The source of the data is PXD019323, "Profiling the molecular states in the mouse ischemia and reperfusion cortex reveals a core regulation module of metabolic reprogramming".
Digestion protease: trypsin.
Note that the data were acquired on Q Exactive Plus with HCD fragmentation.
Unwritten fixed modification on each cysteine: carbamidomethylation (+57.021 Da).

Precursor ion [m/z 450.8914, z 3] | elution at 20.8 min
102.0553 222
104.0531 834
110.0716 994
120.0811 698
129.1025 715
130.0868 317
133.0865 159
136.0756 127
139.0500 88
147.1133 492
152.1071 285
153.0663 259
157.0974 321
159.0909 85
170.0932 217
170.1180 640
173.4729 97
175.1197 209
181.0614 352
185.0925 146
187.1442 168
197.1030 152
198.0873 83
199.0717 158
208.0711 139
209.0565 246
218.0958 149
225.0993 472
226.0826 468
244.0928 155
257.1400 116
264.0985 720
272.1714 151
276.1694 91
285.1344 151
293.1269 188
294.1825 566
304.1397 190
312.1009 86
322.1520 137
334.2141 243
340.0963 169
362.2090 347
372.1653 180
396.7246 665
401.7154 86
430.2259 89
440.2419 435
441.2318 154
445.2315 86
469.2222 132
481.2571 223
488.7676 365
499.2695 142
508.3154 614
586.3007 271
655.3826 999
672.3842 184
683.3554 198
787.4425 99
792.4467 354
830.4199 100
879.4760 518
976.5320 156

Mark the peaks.
147.11 → y1 +K
294.18 → y2 +F
508.32 → y3 +K[hydroxyisobutyryl]
655.38 → y4 +F
792.45 → y5 +H
396.72 → y5^2
879.48 → y6 +S
440.24 → y6^2
976.53 → y7 +P
488.77 → y7^2
244.09 → b2 +EN
129.10 → y1-H2O
130.09 → y1-NH3
276.17 → y2-H2O
226.08 → b2-H2O
102.06 → a1
157.10 → internal PS-CO
185.09 → internal PS
197.10 → internal SH-CO
225.10 → internal SH
257.14 → internal HF-CO
285.13 → internal HF
304.14 → internal PSH-H2O
322.15 → internal PSH
334.21 → internal FK[hydroxyisobutyryl]-CO
362.21 → internal FK[hydroxyisobutyryl]
372.17 → internal SHF
469.22 → internal PSHF
499.27 → internal HFK[hydroxyisobutyryl]
586.30 → internal SHFK[hydroxyisobutyryl]
683.36 → internal PSHFK[hydroxyisobutyryl]
830.42 → internal PSHFK[hydroxyisobutyryl]F
104.05 → immonium M
110.07 → immonium H
120.08 → immonium F

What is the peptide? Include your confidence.
- ENMPSHFK[hydroxyisobutyryl]FK (0.90)

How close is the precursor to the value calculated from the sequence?
Compared with the calculated m/z (450.8885), the error amounts to +6.3 ppm.

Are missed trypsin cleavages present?
No missed sites.

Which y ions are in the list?
y1, y2, y3, y4, y5, y6 and y7.

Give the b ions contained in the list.
b2.